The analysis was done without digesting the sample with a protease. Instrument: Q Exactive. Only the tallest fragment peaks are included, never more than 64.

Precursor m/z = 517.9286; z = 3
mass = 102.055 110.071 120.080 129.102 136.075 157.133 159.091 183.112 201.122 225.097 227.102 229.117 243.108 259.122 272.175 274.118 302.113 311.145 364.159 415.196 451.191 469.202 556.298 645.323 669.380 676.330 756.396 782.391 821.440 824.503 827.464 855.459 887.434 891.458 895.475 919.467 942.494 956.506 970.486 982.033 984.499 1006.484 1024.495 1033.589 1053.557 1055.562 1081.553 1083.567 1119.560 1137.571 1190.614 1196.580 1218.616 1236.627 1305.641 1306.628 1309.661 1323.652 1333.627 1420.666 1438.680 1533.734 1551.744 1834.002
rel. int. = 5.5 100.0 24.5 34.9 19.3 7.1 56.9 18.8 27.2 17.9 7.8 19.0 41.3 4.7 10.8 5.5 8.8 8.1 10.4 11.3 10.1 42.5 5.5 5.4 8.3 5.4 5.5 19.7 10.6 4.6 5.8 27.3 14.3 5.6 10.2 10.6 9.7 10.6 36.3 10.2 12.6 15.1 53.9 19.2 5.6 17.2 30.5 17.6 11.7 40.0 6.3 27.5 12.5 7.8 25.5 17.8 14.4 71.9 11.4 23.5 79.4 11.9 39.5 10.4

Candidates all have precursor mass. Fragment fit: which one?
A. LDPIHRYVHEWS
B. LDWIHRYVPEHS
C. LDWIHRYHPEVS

Choose B, LDWIHRYVPEHS. Number of matched b and y ions: 4 for A, 13 for B and 10 for C.

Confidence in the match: almost certain, 99%
Marked peaks:
y2+	243.108
y4+	469.202
y7+	887.434
y8+	1024.495
y9+	1137.571
y10+	1323.652
y11+	1438.680
b2+	229.117
b3+	415.196
b6+	821.440
b7+	984.499
b8+	1083.567
b10+	1309.661
y2-H2O+	225.097
y4-H2O+	451.191
y8-H2O+	1006.484
y9-H2O+	1119.560
y10-H2O+	1305.641
y10-NH3+	1306.628
y11-H2O+	1420.666
a2+	201.122
a7+	956.506
internal PE	227.102
internal DW-CO	274.118
internal DW	302.113
internal PEH	364.159
internal HRYV	556.298
imm E	102.055
imm H	110.071
imm Y	136.075
imm W	159.091